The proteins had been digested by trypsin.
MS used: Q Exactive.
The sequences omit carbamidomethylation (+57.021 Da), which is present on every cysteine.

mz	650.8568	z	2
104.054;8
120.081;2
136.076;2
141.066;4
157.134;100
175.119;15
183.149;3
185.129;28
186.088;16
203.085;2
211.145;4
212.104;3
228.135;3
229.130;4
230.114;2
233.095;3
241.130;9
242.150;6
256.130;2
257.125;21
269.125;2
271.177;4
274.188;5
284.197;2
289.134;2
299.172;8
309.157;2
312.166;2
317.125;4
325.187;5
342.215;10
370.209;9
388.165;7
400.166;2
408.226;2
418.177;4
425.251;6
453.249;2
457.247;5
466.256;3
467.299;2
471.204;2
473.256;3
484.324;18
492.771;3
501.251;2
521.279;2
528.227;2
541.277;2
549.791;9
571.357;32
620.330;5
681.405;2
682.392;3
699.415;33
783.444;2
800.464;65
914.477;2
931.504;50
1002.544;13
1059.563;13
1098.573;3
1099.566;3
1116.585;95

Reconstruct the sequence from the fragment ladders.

The 2+ precursor at m/z 650.8568 corresponds to a neutral mass of 1299.699 Da.

y ions: C-terminus first, starting mass water plus a proton (19.018):
y1 175.119: +156.101 = R
y2 274.188: +99.069 = V
y4 484.324: +210.136 = a mass that would fit L/I + P
y5 571.357: +87.033 = S
y6 699.415: +128.058 = Q
y7 800.464: +101.049 = T
y8 931.504: +131.040 = M
y9 1002.544: +71.040 = A
y10 1059.563: +57.019 = G
y11 1116.585: +57.022 = G
End of the y ladder to MH+: 184.12 = a mass that would fit A + L/I

Start at 1.007 (a proton) and follow the b series from the N-terminus:
b2 185.129: +184.122 = a mass that would fit A + L/I
b3 242.150: +57.021 = G
b4 299.172: +57.022 = G
b5 370.209: +71.037 = A
b6 501.251: +131.042 = M

From these steps alone: [184.122]GGAMTQS[210.136]VR.

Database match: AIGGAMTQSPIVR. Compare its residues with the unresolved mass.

184.122 Da is AI, whose residues add up to 184.121.
210.136 Da is PI, whose residues add up to 210.137.
Calculated mass 1299.697 Da; observed 1299.699 Da.

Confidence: 99%
Peak annotations:
* 175.12 = y1
* 274.19 = y2
* 484.32 = y4
* 571.36 = y5
* 699.42 = y6
* 800.46 = y7
* 931.50 = y8
* 466.26 = y8^2
* 1002.54 = y9
* 1059.56 = y10
* 1116.59 = y11
* 185.13 = b2
* 242.15 = b3
* 299.17 = b4
* 370.21 = b5
* 501.25 = b6
* 467.30 = y4-17
* 681.41 = y6-18
* 682.39 = y6-17
* 783.44 = y7-17
* 914.48 = y8-17
* 457.25 = y8-18^2
* 492.77 = y9-18^2
* 521.28 = y10-18^2
* 1098.57 = y11-18
* 1099.57 = y11-17
* 549.79 = y11-18^2
* 157.13 = a2
* 271.18 = a4
* 342.22 = a5
* 473.26 = a6
* 183.15 = int(PI-28)
* 186.09 = int(GGA)
* 203.09 = int(AM)
* 211.15 = int(PI)
* 212.10 = int(TQ-18)
* 228.14 = int(IGG)
* 230.11 = int(TQ)
* 233.10 = int(MT)
* 317.13 = int(GGAM)
* 104.05 = imm M